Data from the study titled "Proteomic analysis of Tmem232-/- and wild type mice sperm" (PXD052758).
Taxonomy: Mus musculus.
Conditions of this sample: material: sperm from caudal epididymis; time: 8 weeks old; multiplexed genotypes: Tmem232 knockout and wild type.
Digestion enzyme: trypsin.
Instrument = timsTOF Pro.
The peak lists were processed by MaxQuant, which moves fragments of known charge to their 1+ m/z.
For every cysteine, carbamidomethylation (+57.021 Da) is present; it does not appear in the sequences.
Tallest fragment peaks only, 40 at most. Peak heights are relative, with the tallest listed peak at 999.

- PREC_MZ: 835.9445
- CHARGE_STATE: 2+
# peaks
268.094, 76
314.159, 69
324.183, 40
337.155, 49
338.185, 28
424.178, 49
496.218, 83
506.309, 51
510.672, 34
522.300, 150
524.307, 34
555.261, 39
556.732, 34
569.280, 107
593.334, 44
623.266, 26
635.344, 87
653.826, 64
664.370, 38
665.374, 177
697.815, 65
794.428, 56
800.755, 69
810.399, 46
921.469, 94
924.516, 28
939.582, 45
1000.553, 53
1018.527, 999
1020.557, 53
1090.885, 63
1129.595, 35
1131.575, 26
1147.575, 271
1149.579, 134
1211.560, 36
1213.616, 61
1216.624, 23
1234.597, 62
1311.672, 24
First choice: (-17.03)-QVLLSEPQEAAALYR 0.99
Elemental formula: C75H119N19O24
Calculated mass: 1669.8675 Da
Explained intensity: 56%
Bonds covered: 8 of 14
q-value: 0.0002
From protein: Acylamino-acid-releasing enzyme (Apeh, Q8R146)
Organism: Mus musculus
Stretches of unproven order: Q1-L4, Q8-E9, A12-L13, Y14-R15
Assignments: 338.185 [y2] | 522.300 [y4] | 524.307 [b5] | 593.334 [y5] | 635.344 [b6-H2O] | 664.370 [y6] | 921.469 [y8] | 1018.527 [y9] | 1131.575 [b11-H2O] | 1147.575 [y10] | 1149.579 [b11] | 1234.597 [y11]